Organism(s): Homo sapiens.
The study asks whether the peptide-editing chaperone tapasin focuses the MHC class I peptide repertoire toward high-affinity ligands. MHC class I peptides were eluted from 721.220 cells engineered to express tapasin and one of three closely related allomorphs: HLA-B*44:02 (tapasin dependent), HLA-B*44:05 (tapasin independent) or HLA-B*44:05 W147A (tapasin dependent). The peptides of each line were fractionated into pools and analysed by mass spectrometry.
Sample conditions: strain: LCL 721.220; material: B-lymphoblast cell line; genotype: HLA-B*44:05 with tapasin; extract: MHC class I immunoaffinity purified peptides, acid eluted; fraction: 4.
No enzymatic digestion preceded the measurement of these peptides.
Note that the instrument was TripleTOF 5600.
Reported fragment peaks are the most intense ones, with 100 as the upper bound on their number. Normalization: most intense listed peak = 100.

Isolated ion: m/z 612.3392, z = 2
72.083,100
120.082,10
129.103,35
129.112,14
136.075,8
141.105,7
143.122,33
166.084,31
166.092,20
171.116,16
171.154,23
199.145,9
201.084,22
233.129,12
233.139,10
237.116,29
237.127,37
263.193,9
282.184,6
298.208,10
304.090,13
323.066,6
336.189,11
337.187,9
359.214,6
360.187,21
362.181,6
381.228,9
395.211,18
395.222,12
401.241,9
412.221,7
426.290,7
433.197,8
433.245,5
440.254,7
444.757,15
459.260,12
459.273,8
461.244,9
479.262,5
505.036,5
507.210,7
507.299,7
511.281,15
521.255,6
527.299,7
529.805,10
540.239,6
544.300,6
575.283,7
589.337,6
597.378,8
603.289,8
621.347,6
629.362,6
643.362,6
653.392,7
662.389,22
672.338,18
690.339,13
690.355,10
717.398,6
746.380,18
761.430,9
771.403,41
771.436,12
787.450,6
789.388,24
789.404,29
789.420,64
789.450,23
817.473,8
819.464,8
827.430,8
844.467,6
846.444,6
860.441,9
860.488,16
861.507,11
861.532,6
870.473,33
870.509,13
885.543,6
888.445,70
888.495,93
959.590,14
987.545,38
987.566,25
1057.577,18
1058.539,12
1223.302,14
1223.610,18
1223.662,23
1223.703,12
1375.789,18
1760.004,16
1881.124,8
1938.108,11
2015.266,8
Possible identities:
1. AEKTPYVVVAF (very high)
Mods: none; Elemental formula: C59H90N12O16; Calculated monoisotopic mass: 1222.6598 Da; Mass error: +3.3 ppm; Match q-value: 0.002; Source protein: Dynein axonemal heavy chain 17 (DNAH17, Q9UFH2); Location: 4222-4232; Species: Homo sapiens; Stretches of unproven order: A1-E2, K3-Y6
Peaks accounted for: immonium V at 72.083, immonium F at 120.082, immonium Y at 136.075, y1 at 166.084, b2 at 201.084, y2 at 237.127, y3 at 336.189, b7++ at 395.211, b4-H2O at 412.221, int PYVV at 459.260, b10++ at 529.805, int PYVVVA at 629.362, b6-H2O at 672.338, b6 at 690.339, b7-H2O at 771.403, b7 at 789.420, a8 at 860.488, b8-H2O at 870.473, b8 at 888.495, b9 at 987.545, prec at 1223.662